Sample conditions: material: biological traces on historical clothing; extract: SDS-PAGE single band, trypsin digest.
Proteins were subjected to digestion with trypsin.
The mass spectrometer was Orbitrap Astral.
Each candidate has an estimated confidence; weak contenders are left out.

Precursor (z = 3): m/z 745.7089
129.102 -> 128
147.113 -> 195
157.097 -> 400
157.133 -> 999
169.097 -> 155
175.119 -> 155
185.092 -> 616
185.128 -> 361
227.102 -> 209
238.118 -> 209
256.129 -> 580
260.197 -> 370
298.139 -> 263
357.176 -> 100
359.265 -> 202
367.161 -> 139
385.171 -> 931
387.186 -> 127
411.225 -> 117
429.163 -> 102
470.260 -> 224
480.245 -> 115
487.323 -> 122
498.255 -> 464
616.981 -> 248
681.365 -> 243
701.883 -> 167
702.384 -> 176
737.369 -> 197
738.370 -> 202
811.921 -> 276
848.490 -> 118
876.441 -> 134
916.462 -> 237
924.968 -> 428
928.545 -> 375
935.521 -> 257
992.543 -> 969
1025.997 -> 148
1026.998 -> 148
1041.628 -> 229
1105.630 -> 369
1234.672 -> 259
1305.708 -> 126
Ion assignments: 175.119 = y1; 681.365 = y12(2+); 811.921 = y14(2+); 876.441 = y15(2+); 924.968 = y16(2+); 1025.997 = y18(2+); 185.128 = b2; 387.186 = b4; 916.462 = y16-NH3(2+); 157.133 = a2; 429.163 = int. SDPE
Likeliest peptide: AISDPEFNTGTVETDKELLR
Probability correct: 90%
Elemental formula: C96H155N25O36 | Calculated monoisotopic mass: 2234.1067 Da | Error: -0.8 ppm | Explained intensity: 25% | Backbone bonds with an ion: 6 of 19 | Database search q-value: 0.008 | Measured neutral mass: 2234.105 Da | Order not shown by the fragments: A1-I2, S3-D4, F7-N8, T9-L19
Probable co-eluting peptide: SPAELGSTM(+15.99)LQVLK [z=2] - 147.113 = y1; 185.092 = b2; 256.129 = b3; 260.197 = y2; 359.265 = y3; 385.171 = b4; 487.323 = y4; 498.255 = b5; 848.490 = y7; 935.521 = y8; 992.543 = y9; 1105.630 = y10; 1234.672 = y11; 1305.708 = y12